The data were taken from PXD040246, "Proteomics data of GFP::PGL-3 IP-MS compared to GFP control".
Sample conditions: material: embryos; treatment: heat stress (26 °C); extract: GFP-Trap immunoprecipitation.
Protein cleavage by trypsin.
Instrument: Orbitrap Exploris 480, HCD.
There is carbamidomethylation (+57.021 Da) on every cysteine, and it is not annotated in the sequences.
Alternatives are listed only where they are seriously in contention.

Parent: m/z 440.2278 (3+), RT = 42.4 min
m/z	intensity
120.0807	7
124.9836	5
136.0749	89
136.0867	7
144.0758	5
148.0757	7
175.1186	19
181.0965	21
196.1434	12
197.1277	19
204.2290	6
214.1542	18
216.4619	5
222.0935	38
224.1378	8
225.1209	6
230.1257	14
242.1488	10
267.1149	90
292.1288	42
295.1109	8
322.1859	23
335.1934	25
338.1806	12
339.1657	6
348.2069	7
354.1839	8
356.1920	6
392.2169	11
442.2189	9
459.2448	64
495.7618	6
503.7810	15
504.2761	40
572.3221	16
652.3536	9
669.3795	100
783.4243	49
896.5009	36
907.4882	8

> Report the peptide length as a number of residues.
It has 10 residues.

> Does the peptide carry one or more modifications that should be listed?
No, there is none to report.

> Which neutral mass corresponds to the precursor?
A neutral mass of 1317.662 Da follows from (m/z − 1.00728) × 3.

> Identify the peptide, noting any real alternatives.
- MYQLNPLHFR | 0.99

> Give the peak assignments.
175.1186 y1+, 322.1859 y2+, 459.2448 y3+, 230.1257 y3++, 572.3221 y4+, 669.3795 y5+, 335.1934 y5++, 783.4243 y6+, 392.2169 y6++, 896.5009 y7+, 295.1109 b2+, 442.2189 y3-NH3+, 652.3536 y5-NH3+, 504.2761 y8-NH3++, 267.1149 a2+, 214.1542 int(QL-CO), 242.1488 int(QL), 292.1288 int(YQ), 356.1920 int(QLN), 120.0807 F immonium, 136.0749 Y immonium